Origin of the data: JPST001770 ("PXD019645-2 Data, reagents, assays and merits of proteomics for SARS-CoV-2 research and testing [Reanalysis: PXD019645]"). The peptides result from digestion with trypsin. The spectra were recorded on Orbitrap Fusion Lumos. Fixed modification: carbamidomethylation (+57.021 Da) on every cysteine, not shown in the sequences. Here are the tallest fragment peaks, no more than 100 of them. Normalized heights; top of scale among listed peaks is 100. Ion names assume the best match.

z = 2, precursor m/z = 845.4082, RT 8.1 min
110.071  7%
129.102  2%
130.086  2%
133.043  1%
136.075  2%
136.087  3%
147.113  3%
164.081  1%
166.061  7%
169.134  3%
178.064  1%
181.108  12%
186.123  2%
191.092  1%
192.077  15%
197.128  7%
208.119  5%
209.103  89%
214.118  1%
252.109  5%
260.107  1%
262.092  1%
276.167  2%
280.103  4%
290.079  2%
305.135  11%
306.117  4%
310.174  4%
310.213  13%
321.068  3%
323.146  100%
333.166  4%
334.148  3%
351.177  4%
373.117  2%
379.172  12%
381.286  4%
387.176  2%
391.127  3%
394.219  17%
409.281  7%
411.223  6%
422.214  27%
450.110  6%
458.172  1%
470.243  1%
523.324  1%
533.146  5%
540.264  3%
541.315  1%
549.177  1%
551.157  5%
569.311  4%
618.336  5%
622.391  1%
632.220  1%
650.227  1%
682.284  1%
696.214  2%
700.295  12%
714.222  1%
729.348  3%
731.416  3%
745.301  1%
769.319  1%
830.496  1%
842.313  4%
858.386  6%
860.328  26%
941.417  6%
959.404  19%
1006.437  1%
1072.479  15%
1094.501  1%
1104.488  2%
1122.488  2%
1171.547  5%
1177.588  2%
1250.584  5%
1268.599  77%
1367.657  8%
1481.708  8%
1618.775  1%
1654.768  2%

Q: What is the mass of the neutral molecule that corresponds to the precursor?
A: Using (m/z − 1.00728) × 2, the mass is 1688.802 Da.

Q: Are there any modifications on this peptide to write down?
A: Modifications to report: none.

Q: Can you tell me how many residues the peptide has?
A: Peptide length = 14 residues.

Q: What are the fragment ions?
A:
y_1	147.113
y_2	310.174
y_3	411.223
y_4	540.264
y_5	700.295
y_6	860.328
y_8	1072.479
y_9	1171.547
y_10	1268.599
y_11	1367.657
y_12	1481.708
y_13	1618.775
b_2	209.103
b_3	323.146
b_4	422.214
b_6	618.336
b_7	731.416
y_1-H2O	129.102
y_1-NH3	130.086
y_5-H2O	682.284
y_6-H2O	842.313
y_10-H2O	1250.584
b_2-H2O	191.092
b_3-H2O	305.135
b_3-NH3	306.117
a_2	181.108
a_4	394.219
internal VP-CO	169.134
internal NV-CO	186.123
internal VP	197.128
internal NV	214.118
internal HN	252.109
internal VC	260.107
internal CE	290.079
internal PVL	310.213
internal CC	321.068
internal HNV	351.177
internal CET-H2O	373.117
internal CET	391.127
internal VPVL	409.281
internal CCE	450.110
internal VCCE	549.177
internal CCET	551.157
internal PVLVC	569.311
imm H	110.071
imm C(cam)	133.043
imm Y	136.075

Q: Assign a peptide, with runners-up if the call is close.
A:
1. AHNVPVLVCCETYK (0.99)

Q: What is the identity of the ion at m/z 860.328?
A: The peak at m/z 860.328 comes from y_6, that is, the last 6 residues (CCETYK), charge 1+.

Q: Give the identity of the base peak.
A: m/z 323.146 is labelled b_3, which refers to the first 3 residues (AHN), charge 1+.

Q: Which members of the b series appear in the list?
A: b2, b3, b4, b6 and b7.